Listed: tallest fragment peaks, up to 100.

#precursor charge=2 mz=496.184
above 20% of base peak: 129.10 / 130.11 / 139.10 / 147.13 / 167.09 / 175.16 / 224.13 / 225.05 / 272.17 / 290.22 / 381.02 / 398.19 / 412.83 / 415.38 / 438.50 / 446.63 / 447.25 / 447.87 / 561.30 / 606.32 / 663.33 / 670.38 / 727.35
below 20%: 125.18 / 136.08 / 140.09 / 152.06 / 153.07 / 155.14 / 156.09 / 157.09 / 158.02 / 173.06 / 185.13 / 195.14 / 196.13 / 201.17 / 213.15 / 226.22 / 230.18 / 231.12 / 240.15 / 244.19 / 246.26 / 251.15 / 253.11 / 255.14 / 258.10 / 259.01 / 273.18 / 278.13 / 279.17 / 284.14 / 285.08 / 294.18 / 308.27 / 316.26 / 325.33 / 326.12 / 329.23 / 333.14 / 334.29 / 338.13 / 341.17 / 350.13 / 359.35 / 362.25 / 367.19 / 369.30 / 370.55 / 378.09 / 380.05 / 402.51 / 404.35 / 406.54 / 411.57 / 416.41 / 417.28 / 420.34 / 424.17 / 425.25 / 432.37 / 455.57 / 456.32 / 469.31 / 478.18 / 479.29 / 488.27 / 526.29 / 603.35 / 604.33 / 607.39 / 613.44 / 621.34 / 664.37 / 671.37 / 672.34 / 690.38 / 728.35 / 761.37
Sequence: S[+79.9663]PGGSTMM[+15.9949]K (50%) / S[+79.9663]PGGSTM[+15.9949]MK (45%)
Source protein: Paralemmin-1 (Palm, Q9Z0P4) | Protein positions: 157-165 | Organism: Mus musculus
Peak assignments under the best match:
mz,ion
129.10,y1-H2O
147.13,y1
167.09,b2-H3PO4
224.13,b3-H3PO4
294.18,y2 or a3
412.83,y8++
425.25,y3
447.25,prec-H3PO4++
469.31,b6-H3PO4
526.29,y4
613.44,y5
670.38,y6
671.37,y6 isotope
727.35,y7
728.35,y7 isotope

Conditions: Taxonomy: Mus musculus. Which instrument? Orbitrap Fusion Lumos. Fragment m/z values are accurate only to about 0.5.